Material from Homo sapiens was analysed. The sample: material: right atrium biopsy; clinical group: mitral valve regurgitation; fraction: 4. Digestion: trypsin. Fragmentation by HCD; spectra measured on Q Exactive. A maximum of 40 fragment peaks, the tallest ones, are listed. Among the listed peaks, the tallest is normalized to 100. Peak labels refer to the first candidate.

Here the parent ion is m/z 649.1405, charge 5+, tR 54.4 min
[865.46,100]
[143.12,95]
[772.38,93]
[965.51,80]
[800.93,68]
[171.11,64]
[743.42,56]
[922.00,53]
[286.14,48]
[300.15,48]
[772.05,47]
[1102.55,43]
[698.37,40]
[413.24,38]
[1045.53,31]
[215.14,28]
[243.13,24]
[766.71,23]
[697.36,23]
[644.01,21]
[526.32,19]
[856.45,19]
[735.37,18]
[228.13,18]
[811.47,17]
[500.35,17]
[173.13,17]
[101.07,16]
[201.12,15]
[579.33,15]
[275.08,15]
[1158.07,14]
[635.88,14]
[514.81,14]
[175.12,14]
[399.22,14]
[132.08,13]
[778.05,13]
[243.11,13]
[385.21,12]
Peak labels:
  175.12 y1 +R
  500.35 y4 +VIL
  514.81 y8++
  579.33 y9++ +E
  635.88 y10++ +I
  743.42 y12++ +SQ
  800.93 y13++ +D
  865.46 y14++ +E
  922.00 y15++ +L
  965.51 y16++ +S
  644.01 y16+++
  1045.53 y17++ +C[Carbamidomethyl]
  697.36 y17+++
  1102.55 y18++ +N
  735.37 y18+++
  778.05 y19+++ +Q
  171.11 b2 +AV
  300.15 b3 +E
  413.24 b4 +L
  526.32 b5 +L
  698.37 b7 +GD
  856.45 y14-H2O++
  1158.07 y19-NH3++
  143.12 a2
  173.13 SL-CO internal
  201.12 SL internal
  215.14 EL-CO internal
  228.13 VQ internal
  243.11 QN internal
  243.13 EL internal
  275.08 NC[Carbamidomethyl] internal
  286.14 LGD internal
  385.21 GDIV internal
  399.22 LLGD internal
  101.07 imm Q
Best hit: AVELLGDIVQNC[Carbamidomethyl]SLEDSQIEKERDVILR
ID confidence: 99%
Other possibilities: n/a
Mods: carbamidomethylation on C12
Calculated monoisotopic mass: 3240.6660 Da
Matched intensity: 85%
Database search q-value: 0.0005
Source protein: Cytochrome b-c1 complex subunit 1, mitochondrial (UQCRC1, P31930)
Position in protein: 143-170
Protein's organism: Homo sapiens
Measured neutral mass: 3240.666 Da
Order not fixed by the main ion series: A1-V2, G6-D7, I8-V9, S17-Q18, K21-D24, V25-L27